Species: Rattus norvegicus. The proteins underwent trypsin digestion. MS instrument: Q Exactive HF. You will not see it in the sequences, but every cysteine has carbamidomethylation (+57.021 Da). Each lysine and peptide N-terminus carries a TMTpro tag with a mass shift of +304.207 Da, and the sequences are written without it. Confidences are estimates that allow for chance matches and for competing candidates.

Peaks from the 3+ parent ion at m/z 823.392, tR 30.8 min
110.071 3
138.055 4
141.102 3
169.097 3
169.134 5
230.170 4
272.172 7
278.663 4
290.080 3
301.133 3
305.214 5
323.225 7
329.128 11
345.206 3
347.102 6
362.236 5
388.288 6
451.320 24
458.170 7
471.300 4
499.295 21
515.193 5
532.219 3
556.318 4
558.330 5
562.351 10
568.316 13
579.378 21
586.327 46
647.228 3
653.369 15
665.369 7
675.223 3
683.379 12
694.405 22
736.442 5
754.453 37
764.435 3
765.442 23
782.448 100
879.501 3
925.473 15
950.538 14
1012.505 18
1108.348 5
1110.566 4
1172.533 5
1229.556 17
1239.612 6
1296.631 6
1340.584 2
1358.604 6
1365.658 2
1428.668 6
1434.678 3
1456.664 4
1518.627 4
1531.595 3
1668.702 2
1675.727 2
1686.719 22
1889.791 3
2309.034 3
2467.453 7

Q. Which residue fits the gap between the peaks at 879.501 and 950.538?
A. Here the gap is 71.037, a match for alanine (A) with its residue mass of 71.037.

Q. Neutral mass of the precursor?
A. With 1.00728 as the proton mass, (m/z − 1.00728) × 3 = 2467.154 Da.

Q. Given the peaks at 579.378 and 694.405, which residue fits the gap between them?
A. Between the peaks lies a gap of 115.027, matching aspartate (D), for which the residue mass is 115.027.

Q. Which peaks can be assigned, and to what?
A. 451.320 is y1 +K; 579.378 is y2 +Q; 694.405 is y3 +D; 765.442 is y4 +A; 925.473 is y5 +C; 1012.505 is y6 +S; 1172.533 is y7 +C; 1229.556 is y8 +G; 1358.604 is y9 +E; 1518.627 is y10 +C; 1686.719 is y12 +PA; 362.236 is b1 +G; 499.295 is b2 +H; 586.327 is b3 +S; 683.379 is b4 +P; 782.448 is b5 +V; 879.501 is b6 +P; 950.538 is b7 +A; 1110.566 is b8 +C; 1239.612 is b9 +E; 1296.631 is b10 +G; 1456.664 is b11 +C; 1889.791 is b15; 562.351 is y2-NH3; 1340.584 is y9-H2O; 1668.702 is y12-H2O; 568.316 is b3-H2O; 665.369 is b4-H2O; 764.435 is b5-H2O; 471.300 is a2; 558.330 is a3; 754.453 is a5; 1428.668 is a11; 141.102 is int. PA-CO; 169.097 is int. PA; 290.080 is int. CE; 329.128 is int. PAC; 347.102 is int. CEG; 458.170 is int. PACE; 515.193 is int. PACEG; 675.223 is int. PACEGC; 110.071 is immonium H; 305.214 is intact tag

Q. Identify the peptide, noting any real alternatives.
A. GHSPVPACEGCSCADQK
ID confidence: 0.99

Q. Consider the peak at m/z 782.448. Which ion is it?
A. Assignment for m/z 782.448: b5, i.e. the first 5 residues (GHSPV), charge 1+.

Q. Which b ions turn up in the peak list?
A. b1, b2, b3, b4, b5, b6, b7, b8, b9, b10, b11 and b15.